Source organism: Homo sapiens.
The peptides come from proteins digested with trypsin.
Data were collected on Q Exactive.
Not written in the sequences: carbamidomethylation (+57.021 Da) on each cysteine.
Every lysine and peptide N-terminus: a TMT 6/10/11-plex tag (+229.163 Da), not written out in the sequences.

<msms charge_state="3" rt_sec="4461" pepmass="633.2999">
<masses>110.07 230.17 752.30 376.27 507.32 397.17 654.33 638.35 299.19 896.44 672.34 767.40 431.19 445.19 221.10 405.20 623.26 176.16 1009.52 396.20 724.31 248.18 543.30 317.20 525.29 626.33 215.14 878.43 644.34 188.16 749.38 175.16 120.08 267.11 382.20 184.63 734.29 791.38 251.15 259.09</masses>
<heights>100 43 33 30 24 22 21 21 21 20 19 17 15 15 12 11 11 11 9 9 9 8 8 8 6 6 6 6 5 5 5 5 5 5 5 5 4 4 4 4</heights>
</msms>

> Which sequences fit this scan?
1. S(ph)PEEHLEEMMK [99%]

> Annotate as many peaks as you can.
immonium H = 110.07 | tag ion = 230.17 | int. HL = 251.15 | int. EE = 259.09 | int. EH = 267.11 | y1 = 376.27 | b5-H3PO4++ = 396.20 | b1 = 397.17 | b5++ = 445.19 | y2 = 507.32 | b3-H3PO4 = 525.29 | b3 = 623.26 | y3 = 638.35 | b4-H3PO4 = 654.33 | a4 = 724.31 | b4-H2O = 734.29 | y4-H2O = 749.38 | b4 = 752.30 | y4 = 767.40 | b5-H3PO4 = 791.38 | y5-H2O = 878.43 | y5 = 896.44 | y6 = 1009.52

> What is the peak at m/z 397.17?
m/z 397.17 = b1; the first residue (S), charge 1+.